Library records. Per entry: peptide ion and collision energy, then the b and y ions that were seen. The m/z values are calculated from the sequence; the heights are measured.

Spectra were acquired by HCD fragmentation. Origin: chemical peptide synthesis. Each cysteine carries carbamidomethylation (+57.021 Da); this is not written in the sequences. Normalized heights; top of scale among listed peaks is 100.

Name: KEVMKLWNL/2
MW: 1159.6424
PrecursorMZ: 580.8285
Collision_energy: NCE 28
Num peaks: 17
132.1019 8 y(1)
246.1448 45 y(2)
258.1448 17 b(2)
357.2133 25 b(3)
432.2242 16 y(3)
458.2597 19 b(7)++
488.2537 33 b(4)
515.2811 26 b(8)++
545.3082 10 y(4)
616.3487 24 b(5)
673.4032 27 y(5)
729.4327 31 b(6)
804.4437 46 y(6)
903.5121 100 y(7)
915.5121 47 b(7)
1029.5551 7 b(8)
1032.5547 93 y(8)

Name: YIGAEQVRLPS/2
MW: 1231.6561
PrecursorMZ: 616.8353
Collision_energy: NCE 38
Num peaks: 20
106.0499 1 y(1)
203.1026 27 y(2)
277.1547 18 b(2)
316.1867 3 y(3)
334.1761 17 b(3)
405.2133 1 b(4)
450.2509 1 y(8)++
472.2878 14 y(4)
534.2559 1 b(5)
564.3140 1 b(10)++
571.3562 12 y(5)
662.3144 1 b(6)
699.4148 15 y(6)
761.3828 1 b(7)
828.4574 15 y(7)
899.4945 8 y(8)
917.4839 4 b(8)
956.5160 100 y(9)
1030.5680 1 b(9)
1069.6000 5 y(10)

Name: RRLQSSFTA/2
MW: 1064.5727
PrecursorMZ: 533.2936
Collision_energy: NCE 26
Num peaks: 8
191.1026 59 y(2)
277.6797 8 b(4)++
313.2095 13 b(2)
321.1957 7 b(5)++
364.7117 12 b(6)++
438.2459 40 b(7)++
488.7698 100 b(8)++
640.2937 5 y(6)

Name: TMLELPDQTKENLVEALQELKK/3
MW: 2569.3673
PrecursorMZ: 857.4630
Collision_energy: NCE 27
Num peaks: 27
147.1128 3 y(1)
233.0954 30 b(2)
275.2078 4 y(2)
346.1795 13 b(3)
388.2918 3 y(3)
475.2221 28 b(4)
479.7820 1 y(8)++
517.3344 2 y(4)
529.3162 2 y(9)++
588.3062 11 b(5)
642.8797 1 y(11)++
645.3930 3 y(5)
700.8400 2 b(12)++
757.3820 4 b(13)++
758.4771 2 y(6)
806.9162 2 b(14)++
821.9724 2 y(14)++
829.5142 5 y(7)
886.0016 4 y(15)++
943.5151 4 y(16)++
958.5568 13 y(8)
992.0415 100 y(17)++
1048.5835 25 y(18)++
1057.6252 7 y(9)
1113.1049 18 y(19)++
1169.6469 26 y(20)++
1413.7948 2 y(12)

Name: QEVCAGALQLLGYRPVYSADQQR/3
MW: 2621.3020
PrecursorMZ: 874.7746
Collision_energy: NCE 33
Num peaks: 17
175.1190 19 y(1)
258.1085 16 b(2)
303.1775 4 y(2)
357.1768 17 b(3)
431.2361 50 y(3)
691.8442 4 y(11)++
720.3549 30 y(12)++
776.8970 19 y(13)++
833.4390 14 y(14)++
867.3955 6 y(7)
897.4683 33 y(15)++
954.0103 45 y(16)++
989.5289 22 y(17)++
1018.0396 100 y(18)++
1053.5582 62 y(19)++
1063.5167 13 y(9)
1133.5735 73 y(20)++

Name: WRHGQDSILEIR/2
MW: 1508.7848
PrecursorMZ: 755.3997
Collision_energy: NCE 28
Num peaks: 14
175.1190 46 y(1)
288.2030 100 y(2)
343.1877 29 b(2)
530.3297 6 y(4)
584.3094 17 y(10)++
611.8018 19 b(10)++
662.3600 5 y(11)++
668.3439 11 b(11)++
730.4457 72 y(6)
780.3536 69 b(6)
1030.5527 7 y(9)
1167.6117 49 y(10)
1222.5963 80 b(10)
1335.6804 22 b(11)